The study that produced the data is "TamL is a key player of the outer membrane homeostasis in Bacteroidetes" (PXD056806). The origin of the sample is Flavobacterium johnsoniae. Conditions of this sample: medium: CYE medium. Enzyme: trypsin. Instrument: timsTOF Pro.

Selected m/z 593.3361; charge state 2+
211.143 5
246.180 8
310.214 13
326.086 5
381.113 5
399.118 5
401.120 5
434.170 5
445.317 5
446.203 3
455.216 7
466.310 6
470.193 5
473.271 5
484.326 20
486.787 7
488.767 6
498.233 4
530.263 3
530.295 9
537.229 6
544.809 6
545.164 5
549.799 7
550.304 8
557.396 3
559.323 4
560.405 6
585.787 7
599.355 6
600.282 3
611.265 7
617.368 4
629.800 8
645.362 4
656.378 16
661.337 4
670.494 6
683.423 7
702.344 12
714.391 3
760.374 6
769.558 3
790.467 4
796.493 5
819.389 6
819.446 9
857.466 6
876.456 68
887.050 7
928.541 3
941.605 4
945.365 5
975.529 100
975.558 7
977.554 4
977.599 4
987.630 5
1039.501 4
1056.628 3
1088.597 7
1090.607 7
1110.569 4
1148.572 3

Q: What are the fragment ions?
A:
  975.53 y9
  876.46 y8
  484.33 y4
  656.38 y6
  310.21 b3
  702.34 b7
  819.45 y7
  530.30 b5
  1088.60 y10
  544.81 y10^2
  599.36 y5
  211.14 b2

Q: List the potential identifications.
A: PIVGYGDPVLR, confident, 99%

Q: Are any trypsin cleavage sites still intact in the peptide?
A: None.

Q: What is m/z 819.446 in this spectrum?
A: The peak at m/z 819.446 is y7: the last 7 residues (YGDPVLR), charge 1+.

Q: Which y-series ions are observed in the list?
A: y4, y5, y6, y7, y8, y9 and y10.

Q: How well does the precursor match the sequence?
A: Calculated m/z: 593.3350; error: +1.9 ppm.